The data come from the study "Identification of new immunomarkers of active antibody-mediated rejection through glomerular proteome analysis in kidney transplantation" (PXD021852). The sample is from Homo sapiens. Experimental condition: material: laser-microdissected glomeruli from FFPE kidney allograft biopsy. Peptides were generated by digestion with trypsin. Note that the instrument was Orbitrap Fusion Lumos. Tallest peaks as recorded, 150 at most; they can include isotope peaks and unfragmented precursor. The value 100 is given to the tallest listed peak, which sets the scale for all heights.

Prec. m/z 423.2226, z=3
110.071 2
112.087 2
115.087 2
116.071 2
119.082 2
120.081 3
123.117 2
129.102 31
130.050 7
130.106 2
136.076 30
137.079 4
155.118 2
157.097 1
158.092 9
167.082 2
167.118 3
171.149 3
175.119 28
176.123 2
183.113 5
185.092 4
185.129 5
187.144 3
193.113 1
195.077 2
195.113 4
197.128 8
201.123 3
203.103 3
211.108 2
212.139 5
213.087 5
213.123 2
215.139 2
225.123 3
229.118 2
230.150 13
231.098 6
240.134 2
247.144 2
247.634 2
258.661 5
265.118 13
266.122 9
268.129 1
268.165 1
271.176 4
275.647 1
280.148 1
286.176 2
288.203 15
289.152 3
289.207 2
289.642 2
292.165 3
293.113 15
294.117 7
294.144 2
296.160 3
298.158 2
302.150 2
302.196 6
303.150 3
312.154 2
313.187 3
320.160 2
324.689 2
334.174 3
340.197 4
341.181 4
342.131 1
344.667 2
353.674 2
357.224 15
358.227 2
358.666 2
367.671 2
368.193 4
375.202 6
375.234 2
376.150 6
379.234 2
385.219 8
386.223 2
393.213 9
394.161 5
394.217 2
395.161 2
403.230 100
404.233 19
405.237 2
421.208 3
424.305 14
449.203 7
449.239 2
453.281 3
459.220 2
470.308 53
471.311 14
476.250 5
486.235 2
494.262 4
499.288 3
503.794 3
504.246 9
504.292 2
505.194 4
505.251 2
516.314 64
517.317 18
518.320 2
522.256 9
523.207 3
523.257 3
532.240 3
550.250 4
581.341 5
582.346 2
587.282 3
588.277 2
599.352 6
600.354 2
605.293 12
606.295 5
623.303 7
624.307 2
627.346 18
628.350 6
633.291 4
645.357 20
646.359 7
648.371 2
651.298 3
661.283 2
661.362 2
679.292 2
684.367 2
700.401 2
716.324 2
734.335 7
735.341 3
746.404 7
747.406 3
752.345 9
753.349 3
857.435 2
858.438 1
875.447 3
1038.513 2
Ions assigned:
  112.09 immonium R-NH3
  136.08 immonium Y
  137.08 immonium Y iso1
  158.09 y1-NH3
  175.12 y1
  176.12 y1 iso1
  193.11 y3-H2O^2
  201.12 internal LS[Formyl]-CO
  203.10 internal ET-CO
  211.11 internal LS[Formyl]-H2O
  212.14 b2-H2O
  213.09 internal ET-H2O
  213.12 b2-NH3
  229.12 internal LS[Formyl]
  230.15 b2
  231.10 internal ET
  258.66 y4^2
  265.12 internal YE-CO
  271.18 y2-NH3
  288.20 y2
  289.21 y2 iso1
  292.17 internal KY
  293.11 internal YE
  303.15 b5-H2O^2
  312.15 b5^2
  367.67 b6-H2O^2
  375.20 b3-H2O
  376.15 internal YET-H2O
  385.22 y3-H2O
  386.22 y3-H2O iso1
  393.21 b3
  394.16 internal YET
  394.22 b3 iso1
  395.16 internal YET iso1
  403.23 y3
  404.23 y3 iso1
  405.24 y3 iso2
  421.21 internal KYE
  494.26 a4
  499.29 y4-NH3
  504.25 b4-H2O
  505.25 b4-H2O iso1
  516.31 y4
  517.32 y4 iso1
  518.32 y4 iso2
  522.26 b4
  523.21 internal YETE
  523.26 b4 iso1
  605.29 b5-H2O
  606.30 b5-H2O iso1
  623.30 b5
  624.31 b5 iso1
  627.35 y5-H2O
  628.35 y5-H2O iso1
  645.36 y5
  646.36 y5 iso1
  734.34 b6-H2O
  735.34 b6-H2O iso1
  746.40 y6
  747.41 y6 iso1
  752.35 b6
  753.35 b6 iso1
  857.44 y7-H2O
  858.44 y7-H2O iso1
  875.45 y7
  1038.51 y8
ID: TKYETELS[Formyl]LR
Probability correct: 0.90
Elemental formula: C55H90N14O20; Precursor mass error: +0.3 ppm; Measured neutral mass: 1266.646 Da; Order taken from the database: T1-K2